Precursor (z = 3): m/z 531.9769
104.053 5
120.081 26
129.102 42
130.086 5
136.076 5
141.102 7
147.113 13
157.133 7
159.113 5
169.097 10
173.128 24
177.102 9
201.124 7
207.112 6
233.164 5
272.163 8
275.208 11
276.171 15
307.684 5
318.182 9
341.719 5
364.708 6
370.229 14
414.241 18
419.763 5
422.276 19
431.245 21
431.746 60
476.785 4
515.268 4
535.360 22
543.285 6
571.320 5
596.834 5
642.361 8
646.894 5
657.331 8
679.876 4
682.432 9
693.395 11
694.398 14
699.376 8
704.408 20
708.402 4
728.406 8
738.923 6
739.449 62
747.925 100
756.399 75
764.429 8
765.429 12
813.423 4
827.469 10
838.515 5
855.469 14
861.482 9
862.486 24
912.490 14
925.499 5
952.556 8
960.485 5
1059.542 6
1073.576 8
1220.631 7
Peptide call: VSDRLAGGVGFLFKK (0.99)
Modified residues: none; Molecular formula: C74H120N20O19; Mass error: +3.1 ppm; Share of listed intensity explained: 62%; Backbone bonds with an ion: 13 of 14; Protein: Dihydrolipoyl dehydrogenase (Amuc_1689, B2UM63); Location: 89-103; Taxon: Akkermansia muciniphila; Residues whose order the peaks leave open: R4-L5
Ions assigned:
104.053 5 n/a
120.081 26 immonium F
129.102 42 y1-18
130.086 5 y1-17
136.076 5 n/a
141.102 7 n/a
147.113 13 y1
157.133 7 n/a
159.113 5 a2
169.097 10 b2-18
173.128 24 n/a
177.102 9 n/a
201.124 7 n/a
207.112 6 n/a
233.164 5 n/a
272.163 8 n/a
275.208 11 y2
276.171 15 FK internal
307.684 5 n/a
318.182 9 GFL internal
341.719 5 y5^2+
364.708 6 n/a
370.229 14 y6^2+
414.241 18 n/a
419.763 5 y7^2+
422.276 19 y3
431.245 21 n/a
431.746 60 n/a
476.785 4 y9^2+
515.268 4 n/a
535.360 22 y4
543.285 6 n/a
571.320 5 b5
596.834 5 n/a
642.361 8 b6
646.894 5 y12^2+
657.331 8 n/a
679.876 4 n/a
682.432 9 y5
693.395 11 n/a
694.398 14 n/a
699.376 8 b7
704.408 20 y13^2+
708.402 4 n/a
728.406 8 a8
738.923 6 y14-18^2+
739.449 62 y6
747.925 100 y14^2+
756.399 75 b8
764.429 8 n/a
765.429 12 n/a
813.423 4 n/a
827.469 10 a9
838.515 5 y7
855.469 14 b9
861.482 9 n/a
862.486 24 n/a
912.490 14 b10
925.499 5 n/a
952.556 8 y9
960.485 5 n/a
1059.542 6 n/a
1073.576 8 n/a
1220.631 7 n/a

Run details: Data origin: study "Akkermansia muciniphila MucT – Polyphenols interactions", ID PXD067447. The sample material stems from Akkermansia muciniphila ATCC BAA-835. Protein cleavage by trypsin. Fragment spectra were generated by HCD and measured on Orbitrap Exploris 480.